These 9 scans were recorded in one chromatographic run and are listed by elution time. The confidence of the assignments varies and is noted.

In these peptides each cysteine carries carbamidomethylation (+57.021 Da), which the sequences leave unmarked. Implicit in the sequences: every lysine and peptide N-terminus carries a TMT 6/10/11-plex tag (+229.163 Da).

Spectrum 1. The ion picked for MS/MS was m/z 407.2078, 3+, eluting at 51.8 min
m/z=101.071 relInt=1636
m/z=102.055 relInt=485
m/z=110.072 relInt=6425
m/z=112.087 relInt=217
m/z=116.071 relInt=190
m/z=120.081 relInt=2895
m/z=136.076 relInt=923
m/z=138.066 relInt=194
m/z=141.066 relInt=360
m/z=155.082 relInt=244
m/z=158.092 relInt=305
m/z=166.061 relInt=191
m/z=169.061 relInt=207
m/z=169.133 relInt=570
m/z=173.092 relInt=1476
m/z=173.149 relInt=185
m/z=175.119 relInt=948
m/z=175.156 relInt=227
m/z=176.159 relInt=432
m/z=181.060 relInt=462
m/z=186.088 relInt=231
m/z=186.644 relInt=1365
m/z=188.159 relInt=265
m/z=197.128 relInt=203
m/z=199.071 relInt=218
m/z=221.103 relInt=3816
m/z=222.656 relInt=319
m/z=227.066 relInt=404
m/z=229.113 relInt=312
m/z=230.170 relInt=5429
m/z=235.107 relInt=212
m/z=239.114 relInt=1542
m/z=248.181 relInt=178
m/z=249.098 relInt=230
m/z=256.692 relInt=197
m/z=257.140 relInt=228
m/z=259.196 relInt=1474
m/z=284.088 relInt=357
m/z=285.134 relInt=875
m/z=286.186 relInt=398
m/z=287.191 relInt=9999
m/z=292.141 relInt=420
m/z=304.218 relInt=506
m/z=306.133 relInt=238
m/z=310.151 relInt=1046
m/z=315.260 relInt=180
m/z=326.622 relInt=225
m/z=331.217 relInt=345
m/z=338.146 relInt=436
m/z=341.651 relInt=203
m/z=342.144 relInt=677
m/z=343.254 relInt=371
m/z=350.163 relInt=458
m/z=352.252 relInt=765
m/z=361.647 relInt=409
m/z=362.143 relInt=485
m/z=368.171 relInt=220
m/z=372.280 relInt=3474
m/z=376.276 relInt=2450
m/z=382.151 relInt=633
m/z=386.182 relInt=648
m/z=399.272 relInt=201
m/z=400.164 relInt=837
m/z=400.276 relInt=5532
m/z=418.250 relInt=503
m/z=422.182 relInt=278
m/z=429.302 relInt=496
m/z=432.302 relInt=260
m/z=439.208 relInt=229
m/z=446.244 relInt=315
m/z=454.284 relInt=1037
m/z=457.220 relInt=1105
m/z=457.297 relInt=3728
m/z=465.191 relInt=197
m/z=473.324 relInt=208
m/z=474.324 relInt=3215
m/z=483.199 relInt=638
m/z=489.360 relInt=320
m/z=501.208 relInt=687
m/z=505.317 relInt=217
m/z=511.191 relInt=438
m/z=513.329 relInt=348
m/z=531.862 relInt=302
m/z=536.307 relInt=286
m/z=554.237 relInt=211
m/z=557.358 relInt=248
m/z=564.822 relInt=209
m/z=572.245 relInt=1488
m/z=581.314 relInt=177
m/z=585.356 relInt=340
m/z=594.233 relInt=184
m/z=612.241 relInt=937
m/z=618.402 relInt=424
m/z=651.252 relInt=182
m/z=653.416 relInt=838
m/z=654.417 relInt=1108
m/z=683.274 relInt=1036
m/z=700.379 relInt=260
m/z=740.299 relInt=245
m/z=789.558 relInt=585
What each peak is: no ion series assigned
Top hit: no reliable match

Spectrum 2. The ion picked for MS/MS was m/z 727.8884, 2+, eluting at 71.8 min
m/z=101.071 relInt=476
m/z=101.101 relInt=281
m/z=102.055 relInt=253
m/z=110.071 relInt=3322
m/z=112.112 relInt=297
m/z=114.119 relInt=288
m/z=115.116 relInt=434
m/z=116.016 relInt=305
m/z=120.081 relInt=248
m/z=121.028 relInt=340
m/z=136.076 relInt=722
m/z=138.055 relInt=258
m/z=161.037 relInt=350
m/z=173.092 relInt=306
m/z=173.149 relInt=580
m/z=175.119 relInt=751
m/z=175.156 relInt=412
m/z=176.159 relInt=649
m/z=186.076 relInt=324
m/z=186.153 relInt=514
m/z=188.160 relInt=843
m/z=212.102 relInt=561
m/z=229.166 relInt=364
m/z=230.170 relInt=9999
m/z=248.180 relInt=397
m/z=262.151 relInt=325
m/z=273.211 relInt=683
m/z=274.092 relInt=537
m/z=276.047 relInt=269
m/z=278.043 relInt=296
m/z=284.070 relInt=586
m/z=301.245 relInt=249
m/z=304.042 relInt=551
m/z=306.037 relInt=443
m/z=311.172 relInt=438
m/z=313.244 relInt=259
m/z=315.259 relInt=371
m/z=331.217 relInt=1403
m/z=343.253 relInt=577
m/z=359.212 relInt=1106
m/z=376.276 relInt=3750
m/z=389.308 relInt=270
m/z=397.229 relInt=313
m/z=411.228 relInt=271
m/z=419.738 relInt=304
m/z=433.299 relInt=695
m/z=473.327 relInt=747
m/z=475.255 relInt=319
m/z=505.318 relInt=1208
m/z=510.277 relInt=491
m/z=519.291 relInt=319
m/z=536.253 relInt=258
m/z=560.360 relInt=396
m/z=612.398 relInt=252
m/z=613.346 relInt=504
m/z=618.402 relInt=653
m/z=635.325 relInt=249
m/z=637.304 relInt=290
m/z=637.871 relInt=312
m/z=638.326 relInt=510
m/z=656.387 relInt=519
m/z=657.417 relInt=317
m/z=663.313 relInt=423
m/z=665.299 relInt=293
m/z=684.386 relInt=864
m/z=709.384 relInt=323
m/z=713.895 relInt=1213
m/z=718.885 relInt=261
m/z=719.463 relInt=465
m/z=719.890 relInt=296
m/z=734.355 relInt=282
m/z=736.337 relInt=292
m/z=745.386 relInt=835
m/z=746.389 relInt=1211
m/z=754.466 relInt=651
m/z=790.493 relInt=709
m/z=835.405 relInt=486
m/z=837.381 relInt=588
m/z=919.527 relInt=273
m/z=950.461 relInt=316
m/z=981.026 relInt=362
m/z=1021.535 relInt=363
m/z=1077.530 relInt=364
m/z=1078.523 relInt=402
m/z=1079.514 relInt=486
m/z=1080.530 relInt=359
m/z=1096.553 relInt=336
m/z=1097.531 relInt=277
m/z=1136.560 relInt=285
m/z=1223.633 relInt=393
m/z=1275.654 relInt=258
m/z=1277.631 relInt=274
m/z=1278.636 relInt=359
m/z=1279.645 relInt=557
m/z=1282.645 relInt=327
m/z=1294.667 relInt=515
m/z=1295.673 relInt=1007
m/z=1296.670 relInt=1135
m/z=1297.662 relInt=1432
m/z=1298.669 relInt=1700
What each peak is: 376.276 (y1 +K) | 505.318 (y2 +E) | 618.402 (y3 +I) | 719.463 (y4 +T) | 475.255 (b2 +MN) | 736.337 (b4 +M[Oxidation]N) | 837.381 (b5 +T) | 950.461 (b6 +I) | 1079.514 (b7 +E) | 1077.530 (y7-NH3) | 718.885 (prec-H2O²⁺) | 102.055 (imm. E) | 230.170 (intact tag)
Top hit: MNM[Oxidation]NTIEK
Probability: 40%

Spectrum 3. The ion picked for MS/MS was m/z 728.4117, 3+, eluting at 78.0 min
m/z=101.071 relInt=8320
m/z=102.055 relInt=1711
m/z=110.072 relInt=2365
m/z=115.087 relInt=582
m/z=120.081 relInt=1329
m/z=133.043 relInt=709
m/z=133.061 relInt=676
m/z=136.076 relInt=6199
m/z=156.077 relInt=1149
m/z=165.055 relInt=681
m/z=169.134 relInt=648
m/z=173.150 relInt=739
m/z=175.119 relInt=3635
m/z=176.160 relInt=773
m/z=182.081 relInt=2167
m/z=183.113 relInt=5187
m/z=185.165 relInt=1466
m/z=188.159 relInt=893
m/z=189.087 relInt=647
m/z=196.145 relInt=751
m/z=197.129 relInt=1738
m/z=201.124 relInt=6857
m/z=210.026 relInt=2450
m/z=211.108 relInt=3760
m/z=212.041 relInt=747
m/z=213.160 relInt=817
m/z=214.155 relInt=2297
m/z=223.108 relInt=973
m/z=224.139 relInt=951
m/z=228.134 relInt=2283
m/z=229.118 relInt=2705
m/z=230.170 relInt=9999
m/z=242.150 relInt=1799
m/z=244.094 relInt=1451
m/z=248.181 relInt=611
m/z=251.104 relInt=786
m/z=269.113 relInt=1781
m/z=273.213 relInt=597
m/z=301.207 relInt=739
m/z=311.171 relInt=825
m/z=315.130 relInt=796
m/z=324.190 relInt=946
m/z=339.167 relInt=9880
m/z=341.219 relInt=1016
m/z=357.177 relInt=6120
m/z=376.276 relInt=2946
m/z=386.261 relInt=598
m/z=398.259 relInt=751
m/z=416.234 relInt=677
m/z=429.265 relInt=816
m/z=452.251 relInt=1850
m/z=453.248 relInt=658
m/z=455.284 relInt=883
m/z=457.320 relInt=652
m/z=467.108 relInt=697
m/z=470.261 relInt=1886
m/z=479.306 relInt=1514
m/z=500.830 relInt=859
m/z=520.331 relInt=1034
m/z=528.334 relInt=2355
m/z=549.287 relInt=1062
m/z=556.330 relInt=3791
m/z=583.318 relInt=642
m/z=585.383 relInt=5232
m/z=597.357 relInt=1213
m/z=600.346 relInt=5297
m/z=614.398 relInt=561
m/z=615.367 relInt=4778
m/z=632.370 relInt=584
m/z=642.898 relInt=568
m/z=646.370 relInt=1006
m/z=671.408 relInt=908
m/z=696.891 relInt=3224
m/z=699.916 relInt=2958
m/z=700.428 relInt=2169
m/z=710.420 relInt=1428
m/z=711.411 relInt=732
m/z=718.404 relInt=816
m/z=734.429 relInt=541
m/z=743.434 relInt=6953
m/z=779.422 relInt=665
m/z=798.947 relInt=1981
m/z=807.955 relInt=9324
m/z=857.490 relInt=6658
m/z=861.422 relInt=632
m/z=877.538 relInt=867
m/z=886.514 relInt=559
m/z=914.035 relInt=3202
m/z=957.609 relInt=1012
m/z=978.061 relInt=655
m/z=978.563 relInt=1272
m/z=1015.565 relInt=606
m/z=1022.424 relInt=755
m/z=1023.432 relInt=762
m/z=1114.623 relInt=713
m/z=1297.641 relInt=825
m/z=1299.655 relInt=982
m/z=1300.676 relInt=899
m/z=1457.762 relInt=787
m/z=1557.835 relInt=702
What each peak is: no ion series assigned
Top hit: unknown

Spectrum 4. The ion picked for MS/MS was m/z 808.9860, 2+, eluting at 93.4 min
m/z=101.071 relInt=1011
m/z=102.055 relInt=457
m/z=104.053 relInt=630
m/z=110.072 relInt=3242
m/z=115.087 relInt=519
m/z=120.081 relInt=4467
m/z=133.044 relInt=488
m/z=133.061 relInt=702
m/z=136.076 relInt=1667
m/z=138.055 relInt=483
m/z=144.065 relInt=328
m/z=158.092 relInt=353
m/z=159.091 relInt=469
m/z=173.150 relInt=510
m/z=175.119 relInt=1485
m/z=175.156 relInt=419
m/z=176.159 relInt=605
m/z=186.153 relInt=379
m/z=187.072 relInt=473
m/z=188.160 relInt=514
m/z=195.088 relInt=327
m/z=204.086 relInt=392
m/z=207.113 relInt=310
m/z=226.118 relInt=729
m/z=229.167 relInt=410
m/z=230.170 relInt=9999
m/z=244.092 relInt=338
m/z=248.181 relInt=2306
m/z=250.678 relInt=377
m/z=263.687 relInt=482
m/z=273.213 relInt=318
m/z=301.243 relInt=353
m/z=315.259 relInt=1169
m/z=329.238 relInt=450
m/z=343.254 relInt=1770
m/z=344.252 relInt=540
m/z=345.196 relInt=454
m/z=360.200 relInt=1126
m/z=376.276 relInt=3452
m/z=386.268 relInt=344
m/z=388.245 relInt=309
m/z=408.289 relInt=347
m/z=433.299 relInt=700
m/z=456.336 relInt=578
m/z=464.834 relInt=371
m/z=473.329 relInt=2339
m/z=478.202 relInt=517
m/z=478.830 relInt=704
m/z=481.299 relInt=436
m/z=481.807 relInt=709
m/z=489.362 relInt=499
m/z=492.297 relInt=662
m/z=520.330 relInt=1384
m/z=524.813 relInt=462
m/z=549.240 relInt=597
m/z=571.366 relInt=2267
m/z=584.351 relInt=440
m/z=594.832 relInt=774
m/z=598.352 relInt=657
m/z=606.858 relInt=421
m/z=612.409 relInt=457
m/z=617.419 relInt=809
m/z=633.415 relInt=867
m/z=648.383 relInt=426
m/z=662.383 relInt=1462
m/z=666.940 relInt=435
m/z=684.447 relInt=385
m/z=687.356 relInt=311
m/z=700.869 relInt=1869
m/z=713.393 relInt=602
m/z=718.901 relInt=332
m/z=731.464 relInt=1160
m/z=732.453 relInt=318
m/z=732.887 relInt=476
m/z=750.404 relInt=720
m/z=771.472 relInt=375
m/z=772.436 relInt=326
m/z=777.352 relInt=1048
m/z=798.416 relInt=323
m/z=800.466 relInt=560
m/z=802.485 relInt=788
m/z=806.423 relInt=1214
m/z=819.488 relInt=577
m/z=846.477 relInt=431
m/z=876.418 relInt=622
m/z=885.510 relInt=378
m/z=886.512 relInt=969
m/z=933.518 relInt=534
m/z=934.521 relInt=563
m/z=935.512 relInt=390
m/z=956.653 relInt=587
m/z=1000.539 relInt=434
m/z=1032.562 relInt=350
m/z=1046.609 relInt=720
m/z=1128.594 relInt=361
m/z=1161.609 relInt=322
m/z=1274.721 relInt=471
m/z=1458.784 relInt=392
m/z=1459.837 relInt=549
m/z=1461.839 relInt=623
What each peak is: 376.276 (y1 +K) | 433.299 (y2 +G) | 520.330 (y3 +S) | 819.488 (y6 +AVE) | 933.518 (y7 +N) | 1046.609 (y8 +I) | 1274.721 (y10 +DI) | 343.254 (b1 +I) | 571.366 (b3 +DI) | 684.447 (b4 +I) | 315.259 (a1) | 800.466 (prec-NH3²⁺) | 102.055 (imm. E) | 230.170 (intact tag) | 934.521 (y7 iso1)
Top hit: IDIINAVESGK
Probability: 80%

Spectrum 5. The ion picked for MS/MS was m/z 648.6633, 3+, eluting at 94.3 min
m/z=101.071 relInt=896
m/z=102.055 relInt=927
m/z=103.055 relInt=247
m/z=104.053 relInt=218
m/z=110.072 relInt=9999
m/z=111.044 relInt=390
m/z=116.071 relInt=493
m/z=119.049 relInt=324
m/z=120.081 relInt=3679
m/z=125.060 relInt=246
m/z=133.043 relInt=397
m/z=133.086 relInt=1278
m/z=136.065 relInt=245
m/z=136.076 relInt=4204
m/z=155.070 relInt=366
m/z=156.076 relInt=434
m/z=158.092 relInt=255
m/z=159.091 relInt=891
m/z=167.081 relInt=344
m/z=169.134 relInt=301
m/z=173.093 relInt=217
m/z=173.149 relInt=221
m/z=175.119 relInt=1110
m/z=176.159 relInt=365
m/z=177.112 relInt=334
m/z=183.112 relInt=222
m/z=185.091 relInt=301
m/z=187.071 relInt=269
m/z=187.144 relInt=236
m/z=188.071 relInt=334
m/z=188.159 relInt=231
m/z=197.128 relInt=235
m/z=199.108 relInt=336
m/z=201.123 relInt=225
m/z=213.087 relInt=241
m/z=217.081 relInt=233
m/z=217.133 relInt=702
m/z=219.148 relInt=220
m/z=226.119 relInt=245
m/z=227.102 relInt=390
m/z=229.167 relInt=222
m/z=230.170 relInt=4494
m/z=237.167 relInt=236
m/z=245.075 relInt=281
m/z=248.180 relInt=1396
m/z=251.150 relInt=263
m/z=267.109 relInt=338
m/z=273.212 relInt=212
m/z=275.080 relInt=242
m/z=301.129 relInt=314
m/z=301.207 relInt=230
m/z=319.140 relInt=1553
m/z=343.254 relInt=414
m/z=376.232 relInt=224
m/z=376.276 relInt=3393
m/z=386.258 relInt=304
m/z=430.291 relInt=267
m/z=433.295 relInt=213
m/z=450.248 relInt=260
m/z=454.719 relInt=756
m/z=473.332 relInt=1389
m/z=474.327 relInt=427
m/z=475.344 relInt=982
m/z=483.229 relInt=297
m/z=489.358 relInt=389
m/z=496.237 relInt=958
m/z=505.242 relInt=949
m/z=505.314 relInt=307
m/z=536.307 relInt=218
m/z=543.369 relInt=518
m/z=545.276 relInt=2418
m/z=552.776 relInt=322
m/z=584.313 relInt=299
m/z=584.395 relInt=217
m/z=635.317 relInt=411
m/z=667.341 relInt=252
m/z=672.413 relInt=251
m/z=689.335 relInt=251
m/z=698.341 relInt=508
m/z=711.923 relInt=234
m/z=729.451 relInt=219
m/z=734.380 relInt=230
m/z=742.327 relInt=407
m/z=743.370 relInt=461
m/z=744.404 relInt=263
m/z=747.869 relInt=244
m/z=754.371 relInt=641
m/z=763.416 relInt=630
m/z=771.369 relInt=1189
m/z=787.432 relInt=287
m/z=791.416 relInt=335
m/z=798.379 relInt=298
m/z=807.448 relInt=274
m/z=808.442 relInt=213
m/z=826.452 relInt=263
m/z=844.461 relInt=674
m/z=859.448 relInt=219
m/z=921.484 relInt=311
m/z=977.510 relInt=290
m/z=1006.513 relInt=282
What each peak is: no ion series assigned
Top hit: unassigned

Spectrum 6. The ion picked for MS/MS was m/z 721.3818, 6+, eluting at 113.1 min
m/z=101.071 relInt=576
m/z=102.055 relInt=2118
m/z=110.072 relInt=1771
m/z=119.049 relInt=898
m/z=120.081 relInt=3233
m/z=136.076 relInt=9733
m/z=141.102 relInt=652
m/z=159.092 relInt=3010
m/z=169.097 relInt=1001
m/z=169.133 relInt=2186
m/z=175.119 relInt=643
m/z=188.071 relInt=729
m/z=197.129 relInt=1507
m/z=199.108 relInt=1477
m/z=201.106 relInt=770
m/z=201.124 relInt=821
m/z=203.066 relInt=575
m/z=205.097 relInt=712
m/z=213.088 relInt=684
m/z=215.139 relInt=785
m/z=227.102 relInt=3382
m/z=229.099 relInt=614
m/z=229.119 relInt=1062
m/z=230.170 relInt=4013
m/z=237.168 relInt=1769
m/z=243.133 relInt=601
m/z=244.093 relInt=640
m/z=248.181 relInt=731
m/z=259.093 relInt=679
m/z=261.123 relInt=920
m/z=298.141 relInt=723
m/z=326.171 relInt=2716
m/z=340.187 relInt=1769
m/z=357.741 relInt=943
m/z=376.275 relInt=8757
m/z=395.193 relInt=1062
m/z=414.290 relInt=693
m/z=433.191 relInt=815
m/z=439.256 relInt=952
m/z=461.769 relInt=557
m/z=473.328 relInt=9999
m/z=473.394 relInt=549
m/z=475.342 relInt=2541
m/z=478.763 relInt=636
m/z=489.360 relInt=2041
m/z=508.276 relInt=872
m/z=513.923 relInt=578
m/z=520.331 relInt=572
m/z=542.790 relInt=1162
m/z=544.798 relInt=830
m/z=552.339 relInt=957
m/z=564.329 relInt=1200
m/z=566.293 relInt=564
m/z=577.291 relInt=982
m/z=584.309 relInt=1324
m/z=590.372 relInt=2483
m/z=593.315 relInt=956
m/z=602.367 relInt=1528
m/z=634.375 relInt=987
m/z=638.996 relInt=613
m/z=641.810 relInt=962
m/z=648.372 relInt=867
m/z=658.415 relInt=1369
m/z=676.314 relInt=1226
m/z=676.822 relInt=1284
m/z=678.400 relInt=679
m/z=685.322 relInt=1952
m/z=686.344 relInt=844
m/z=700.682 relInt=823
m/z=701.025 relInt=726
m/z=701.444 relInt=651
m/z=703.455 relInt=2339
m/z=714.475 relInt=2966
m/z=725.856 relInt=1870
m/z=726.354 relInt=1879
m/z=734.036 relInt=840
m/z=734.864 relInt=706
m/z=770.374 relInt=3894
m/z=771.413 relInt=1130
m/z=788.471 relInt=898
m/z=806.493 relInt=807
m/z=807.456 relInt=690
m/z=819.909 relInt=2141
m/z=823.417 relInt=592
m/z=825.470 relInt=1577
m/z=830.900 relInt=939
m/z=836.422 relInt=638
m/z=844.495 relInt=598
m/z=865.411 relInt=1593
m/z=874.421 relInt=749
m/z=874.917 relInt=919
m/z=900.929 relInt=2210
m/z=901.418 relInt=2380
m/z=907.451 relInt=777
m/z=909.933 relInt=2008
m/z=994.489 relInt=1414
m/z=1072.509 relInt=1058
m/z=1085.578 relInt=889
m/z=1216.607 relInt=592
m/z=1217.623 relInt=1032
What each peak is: 376.275 (y1 +K) | 473.328 (y2 +P) | 237.168 (y2²⁺) | 602.367 (y3 +E) | 701.444 (y4 +V) | 788.471 (y5 +S) | 564.329 (y8²⁺ +PEL) | 648.372 (y10²⁺ +PA) | 634.375 (b3 +YQL) | 478.763 (b6²⁺ +HGQ) | 542.790 (b7²⁺ +Q) | 593.315 (b8²⁺ +T) | 830.900 (b12²⁺) | 874.421 (b13²⁺ +S) | 909.933 (b14²⁺ +A) | 1072.509 (b17²⁺ +PVE) | 584.309 (b8-H2O²⁺) | 865.411 (b13-H2O²⁺) | 900.929 (b14-H2O²⁺) | 901.418 (b14-NH3²⁺) | 298.141 (APE internal) | 326.171 (PVE internal) | 340.187 (PEL internal) | 395.193 (PAPE internal) | 439.256 (PVEL internal) | 508.276 (PAPEL internal) | 552.339 (PVELL internal) | 101.071 (imm. Q) | 102.055 (imm. E) | 110.072 (imm. H) | 136.076 (imm. Y) | 159.092 (imm. W) | 230.170 (intact tag) | 874.917 (b13²⁺ iso1)
Top hit: YQLHGQQTWSSDSAPVELLLSDETLPAPELSVEPK
Probability: 90%
Residues whose order the peaks leave open: Y1-L3, H4-Q6, W9-D12, P15-E17, L18-L25, P26-A27, P28-L30

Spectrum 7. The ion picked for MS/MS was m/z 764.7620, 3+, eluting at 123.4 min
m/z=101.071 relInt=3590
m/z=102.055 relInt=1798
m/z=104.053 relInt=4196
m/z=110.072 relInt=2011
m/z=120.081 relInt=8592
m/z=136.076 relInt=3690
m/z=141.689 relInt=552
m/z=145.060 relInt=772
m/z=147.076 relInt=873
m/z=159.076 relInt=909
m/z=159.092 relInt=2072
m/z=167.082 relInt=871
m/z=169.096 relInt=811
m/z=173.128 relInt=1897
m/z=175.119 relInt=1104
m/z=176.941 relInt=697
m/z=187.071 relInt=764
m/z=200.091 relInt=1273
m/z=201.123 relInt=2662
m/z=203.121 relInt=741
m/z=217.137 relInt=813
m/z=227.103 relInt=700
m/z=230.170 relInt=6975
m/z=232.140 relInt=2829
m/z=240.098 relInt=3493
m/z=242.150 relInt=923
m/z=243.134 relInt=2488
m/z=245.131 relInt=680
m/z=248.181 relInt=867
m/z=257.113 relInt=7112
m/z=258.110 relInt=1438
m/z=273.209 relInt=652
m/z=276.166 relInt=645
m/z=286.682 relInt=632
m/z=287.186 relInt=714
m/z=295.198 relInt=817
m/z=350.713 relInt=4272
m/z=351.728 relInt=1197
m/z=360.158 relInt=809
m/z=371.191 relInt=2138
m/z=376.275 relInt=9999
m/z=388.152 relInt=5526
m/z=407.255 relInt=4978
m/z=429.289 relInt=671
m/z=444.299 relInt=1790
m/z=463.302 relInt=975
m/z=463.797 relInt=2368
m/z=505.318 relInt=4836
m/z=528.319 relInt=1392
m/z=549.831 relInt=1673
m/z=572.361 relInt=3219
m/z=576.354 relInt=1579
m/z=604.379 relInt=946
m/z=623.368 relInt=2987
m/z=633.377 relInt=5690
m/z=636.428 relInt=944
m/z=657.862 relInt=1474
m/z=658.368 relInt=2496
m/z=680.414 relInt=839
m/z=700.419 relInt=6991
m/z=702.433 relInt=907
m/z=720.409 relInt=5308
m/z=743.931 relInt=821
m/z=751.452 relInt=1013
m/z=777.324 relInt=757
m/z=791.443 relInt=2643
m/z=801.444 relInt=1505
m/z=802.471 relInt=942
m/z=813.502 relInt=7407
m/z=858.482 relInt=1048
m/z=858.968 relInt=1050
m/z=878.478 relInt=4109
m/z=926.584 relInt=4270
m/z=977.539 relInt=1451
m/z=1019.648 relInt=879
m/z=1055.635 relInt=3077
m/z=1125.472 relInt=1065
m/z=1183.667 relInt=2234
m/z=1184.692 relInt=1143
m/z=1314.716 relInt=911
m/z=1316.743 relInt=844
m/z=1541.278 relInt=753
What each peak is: no ion series assigned
Top hit: no peptide assigned

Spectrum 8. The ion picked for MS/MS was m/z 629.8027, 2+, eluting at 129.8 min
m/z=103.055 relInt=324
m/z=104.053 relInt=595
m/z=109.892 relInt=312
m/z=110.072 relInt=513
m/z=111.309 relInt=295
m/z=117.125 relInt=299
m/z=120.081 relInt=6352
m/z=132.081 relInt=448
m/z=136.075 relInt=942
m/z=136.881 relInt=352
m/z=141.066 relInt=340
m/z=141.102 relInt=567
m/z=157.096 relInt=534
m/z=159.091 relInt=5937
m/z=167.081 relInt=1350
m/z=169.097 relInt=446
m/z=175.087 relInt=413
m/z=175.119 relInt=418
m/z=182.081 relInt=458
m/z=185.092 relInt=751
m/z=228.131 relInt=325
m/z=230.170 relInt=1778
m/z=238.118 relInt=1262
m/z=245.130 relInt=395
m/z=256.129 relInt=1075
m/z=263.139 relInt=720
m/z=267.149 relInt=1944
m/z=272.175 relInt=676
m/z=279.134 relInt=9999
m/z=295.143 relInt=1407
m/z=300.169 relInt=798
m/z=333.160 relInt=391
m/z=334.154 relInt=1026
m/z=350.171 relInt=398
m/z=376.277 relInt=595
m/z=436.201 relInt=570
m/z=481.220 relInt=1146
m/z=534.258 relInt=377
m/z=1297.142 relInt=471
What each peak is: no ion series assigned
Top hit: none found

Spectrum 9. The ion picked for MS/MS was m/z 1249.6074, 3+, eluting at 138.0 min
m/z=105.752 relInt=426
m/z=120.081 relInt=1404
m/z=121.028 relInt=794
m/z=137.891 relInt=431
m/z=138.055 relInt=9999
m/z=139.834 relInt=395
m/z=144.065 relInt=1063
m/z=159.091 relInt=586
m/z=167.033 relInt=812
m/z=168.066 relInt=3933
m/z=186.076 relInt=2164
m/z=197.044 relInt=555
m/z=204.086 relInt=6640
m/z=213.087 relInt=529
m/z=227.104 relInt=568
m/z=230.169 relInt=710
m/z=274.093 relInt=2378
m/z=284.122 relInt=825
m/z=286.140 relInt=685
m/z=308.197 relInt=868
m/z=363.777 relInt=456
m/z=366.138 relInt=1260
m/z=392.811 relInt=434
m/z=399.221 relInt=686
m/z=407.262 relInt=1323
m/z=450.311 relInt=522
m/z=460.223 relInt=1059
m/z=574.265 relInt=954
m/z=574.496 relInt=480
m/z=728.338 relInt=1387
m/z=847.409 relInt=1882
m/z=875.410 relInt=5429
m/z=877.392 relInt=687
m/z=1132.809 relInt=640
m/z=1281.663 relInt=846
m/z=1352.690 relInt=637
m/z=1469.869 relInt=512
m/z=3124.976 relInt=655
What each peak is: no ion series assigned
Top hit: not identified

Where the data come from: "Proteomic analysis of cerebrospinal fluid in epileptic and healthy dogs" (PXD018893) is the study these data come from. The sample originates from Canis lupus familiaris. CSF proteins (35 µg) reduced, alkylated, acetone-precipitated, trypsin-digested, TMT sixplex labelled with pooled internal standard; nanoLC on 50 cm PepMap C18, 120 min gradient, Q Exactive Plus positive mode DDA Top8 with HCD. Recorded for this sample: material: cerebrospinal fluid. Peptides were produced with trypsin as the protease. Instrument: Q Exactive Plus.